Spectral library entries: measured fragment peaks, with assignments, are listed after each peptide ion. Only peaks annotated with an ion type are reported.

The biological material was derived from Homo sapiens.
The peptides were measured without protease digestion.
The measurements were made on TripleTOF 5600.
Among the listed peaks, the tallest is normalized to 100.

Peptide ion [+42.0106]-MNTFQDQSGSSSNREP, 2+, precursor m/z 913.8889
	288.0920  36 = b2
	371.1390  100 = b3-H2O
	487.2170  35 = internal-SNRE
	518.2140  41 = b4-H2O
	602.3100  35 = y5
	689.3110  87 = y6
	776.3600  38 = y7
	833.3780  62 = y8
	920.4010  45 = y9
	1048.4600  92 = y10
	1145.5120  34 = y11-H2O
	1163.4880  77 = y11
	1291.5490  37 = y12
ID confidence: near certain, 99%